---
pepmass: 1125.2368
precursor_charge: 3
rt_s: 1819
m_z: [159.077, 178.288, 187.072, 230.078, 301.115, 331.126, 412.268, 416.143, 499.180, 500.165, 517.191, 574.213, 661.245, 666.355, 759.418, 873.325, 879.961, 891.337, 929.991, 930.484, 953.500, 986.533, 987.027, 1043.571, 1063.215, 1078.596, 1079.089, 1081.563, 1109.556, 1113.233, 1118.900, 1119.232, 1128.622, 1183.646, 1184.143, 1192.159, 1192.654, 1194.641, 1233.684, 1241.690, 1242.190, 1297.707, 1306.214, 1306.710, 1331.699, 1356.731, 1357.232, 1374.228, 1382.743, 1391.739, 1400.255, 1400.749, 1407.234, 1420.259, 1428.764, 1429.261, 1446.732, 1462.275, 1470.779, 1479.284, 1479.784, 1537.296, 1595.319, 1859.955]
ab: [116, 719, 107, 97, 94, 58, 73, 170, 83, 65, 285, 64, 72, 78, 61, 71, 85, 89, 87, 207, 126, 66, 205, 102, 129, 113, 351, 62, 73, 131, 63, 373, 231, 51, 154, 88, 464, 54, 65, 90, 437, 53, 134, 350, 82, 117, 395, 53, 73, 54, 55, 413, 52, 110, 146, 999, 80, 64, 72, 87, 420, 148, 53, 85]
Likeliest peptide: DANDTGSTEVQVALLTAQIN(deam)HLQGHFAEHKK
Confidence: almost certain
Mods: deamidation on N20
Mass error: +5.5 ppm
Source protein: Small ribosomal subunit protein uS15 (rpsO, Q8X9M2)
Protein positions: 18-48
Species: Escherichia coli
Measured neutral mass: 3372.689 Da
Stretches of unproven order: D1-A2, A17-I19, G24-H25, F26-E28, H29-K31
Explained peaks:
a2 159.08
b2 187.07
internal ND 230.08
b3 301.12
internal NDT 331.13
y3 412.27
b4 416.14
b5-H2O 499.18
b5-NH3 500.17
b5 517.19
b6 574.21
b7 661.25
y11²⁺ 666.36
y6 759.42
b9-H2O 873.33
y15²⁺ 879.96
b9 891.34
y16²⁺ 930.48
y8 953.50
y17²⁺ 987.03
y18²⁺ 1043.57
y29³⁺ 1063.22
y19²⁺ 1079.09
y9 1081.56
prec-H2O³⁺ 1119.23
y20²⁺ 1128.62
y21-H2O²⁺ 1183.65
y21-NH3²⁺ 1184.14
y21²⁺ 1192.65
y10 1194.64
y22²⁺ 1242.19
y23-H2O²⁺ 1297.71
y23²⁺ 1306.71
y11 1331.70
y24²⁺ 1357.23
y25-H2O²⁺ 1391.74
y25²⁺ 1400.75
y26-H2O²⁺ 1420.26
y26²⁺ 1429.26
y12 1446.73
y27-H2O²⁺ 1470.78
y27²⁺ 1479.78
y28²⁺ 1537.30
y16 1859.96

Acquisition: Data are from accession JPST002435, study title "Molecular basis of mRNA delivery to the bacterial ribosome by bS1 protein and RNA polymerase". The sample was obtained from Escherichia coli. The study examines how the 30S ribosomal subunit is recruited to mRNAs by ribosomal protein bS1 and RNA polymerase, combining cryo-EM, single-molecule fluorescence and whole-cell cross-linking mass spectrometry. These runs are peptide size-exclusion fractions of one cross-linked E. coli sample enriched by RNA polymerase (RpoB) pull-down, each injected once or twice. Recorded for this sample: fraction: peptide SEC fraction 6. The proteins were cleaved with trypsin. Precursors were fragmented using HCD; instrument: Orbitrap Fusion Lumos.